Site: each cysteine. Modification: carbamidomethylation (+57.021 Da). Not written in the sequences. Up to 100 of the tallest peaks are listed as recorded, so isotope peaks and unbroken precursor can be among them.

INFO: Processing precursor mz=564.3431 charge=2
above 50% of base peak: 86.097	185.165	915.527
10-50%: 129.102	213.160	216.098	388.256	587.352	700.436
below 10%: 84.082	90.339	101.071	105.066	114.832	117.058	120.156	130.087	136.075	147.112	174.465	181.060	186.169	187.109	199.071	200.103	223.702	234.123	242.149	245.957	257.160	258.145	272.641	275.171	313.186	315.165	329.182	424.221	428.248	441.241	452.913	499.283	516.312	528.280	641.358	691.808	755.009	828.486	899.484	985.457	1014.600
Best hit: LVSQIAQLQK - firm
Modified residues: none | Molecular formula: C50H90N14O15 | Monoisotopic mass: 1126.6710 Da | Mass error: +0.6 ppm | Source protein: Uncharacterized protein (NVIE_002240, A0A060HCG6) | Protein positions: 100-109 | Order not fixed by the main ion series: none
Fragment ions: 185.17 -> a2, 86.10 -> immonium L/I, 915.53 -> y8, 213.16 -> b2, 587.35 -> y5, 216.10 -> int(SQ), 700.44 -> y6, 129.10 -> y1-H2O, 388.26 -> y3, 147.11 -> y1, 329.18 -> int(SQI), 275.17 -> y2, 313.19 -> int(QIA), 101.07 -> immonium Q, 516.31 -> y4, 84.08 -> immonium K-NH3, 258.15 -> y2-NH3, 828.49 -> y7, 257.16 -> y2-H2O, 130.09 -> y1-NH3, 1014.60 -> y9, 499.28 -> y4-NH3, 200.10 -> int(AQ), 186.17 -> a2 M+1, 242.15 -> int(QI), 187.11 -> int(VS), 428.25 -> b4, 315.17 -> int(VSQ)

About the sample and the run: Sample organism: Nitrososphaera viennensis EN76. Sample conditions: strain: EN76; material: cells; treatment: copper limitation (TETA chelator); time: 13 days; extract: TRIzol protein extract. Proteolysis was carried out with trypsin. Spectrometer: Q Exactive Plus. Multiply charged fragments may be listed at their singly charged m/z, since the data were charge-deconvoluted.